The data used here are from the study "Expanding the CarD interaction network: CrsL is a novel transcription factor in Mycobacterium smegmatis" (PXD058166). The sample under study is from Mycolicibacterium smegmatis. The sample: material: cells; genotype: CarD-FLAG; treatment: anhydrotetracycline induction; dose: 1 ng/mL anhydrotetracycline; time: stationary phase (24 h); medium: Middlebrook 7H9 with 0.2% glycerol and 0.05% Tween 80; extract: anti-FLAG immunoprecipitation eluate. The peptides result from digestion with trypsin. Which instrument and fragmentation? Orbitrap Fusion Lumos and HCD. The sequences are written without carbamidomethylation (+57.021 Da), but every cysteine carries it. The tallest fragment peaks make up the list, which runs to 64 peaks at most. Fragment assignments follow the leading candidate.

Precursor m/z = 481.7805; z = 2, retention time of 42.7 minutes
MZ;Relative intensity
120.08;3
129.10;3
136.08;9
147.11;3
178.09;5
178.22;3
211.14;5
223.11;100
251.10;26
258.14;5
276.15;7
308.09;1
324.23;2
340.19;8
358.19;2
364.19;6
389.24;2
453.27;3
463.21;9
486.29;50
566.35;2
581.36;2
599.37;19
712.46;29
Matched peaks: 147.11 (y1) | 276.15 (y2) | 389.24 (y3) | 486.29 (y4) | 599.37 (y5) | 712.46 (y6) | 251.10 (b2) | 364.19 (b3) | 129.10 (y1-H2O) | 258.14 (y2-H2O) | 581.36 (y5-H2O) | 223.11 (a2) | 211.14 (int. LP) | 324.23 (int. LLP) | 340.19 (int. PLE) | 453.27 (int. LPLE) | 136.08 (imm Y)
First choice: SYLLPLEK
Confidence: very strong
Not ruled out: none close
Monoisotopic mass: 961.5484 Da
Precursor error: -2.1 ppm
Matched intensity: 92%
Bonds covered: 6 of 7
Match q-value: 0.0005
Species: Mycolicibacterium smegmatis
Observed mass: 961.546 Da
Order taken from the database: S1-Y2